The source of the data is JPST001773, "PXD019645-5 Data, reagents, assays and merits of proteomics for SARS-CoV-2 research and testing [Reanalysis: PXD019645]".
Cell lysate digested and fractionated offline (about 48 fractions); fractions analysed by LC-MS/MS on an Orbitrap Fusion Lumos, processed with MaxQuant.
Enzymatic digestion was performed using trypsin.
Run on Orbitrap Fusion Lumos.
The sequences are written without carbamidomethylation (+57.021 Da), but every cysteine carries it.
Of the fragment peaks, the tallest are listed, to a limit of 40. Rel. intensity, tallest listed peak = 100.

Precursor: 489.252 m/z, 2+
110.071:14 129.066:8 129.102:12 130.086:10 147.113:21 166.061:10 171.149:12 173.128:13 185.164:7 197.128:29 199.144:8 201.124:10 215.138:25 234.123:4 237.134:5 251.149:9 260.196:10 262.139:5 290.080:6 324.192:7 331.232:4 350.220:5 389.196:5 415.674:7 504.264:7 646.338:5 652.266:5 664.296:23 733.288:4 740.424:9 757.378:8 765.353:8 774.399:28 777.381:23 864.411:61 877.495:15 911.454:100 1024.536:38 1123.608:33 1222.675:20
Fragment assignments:
129.102 → y1-H2O
130.086 → y1-NH3
147.113 → y1
173.128 → a2
201.124 → b2
262.139 → y2
389.196 → y6 2+
504.264 → y4
664.296 → y5
777.381 → y6
864.411 → y7
Peptide: ISICEIDK
Match confidence: near certain, 99%
Calculated monoisotopic mass: 976.4899 Da
Share of listed intensity explained: 30%
Backbone bonds with an ion: 6 of 7
Measured neutral mass: 976.489 Da
Order taken from the database: E5-I6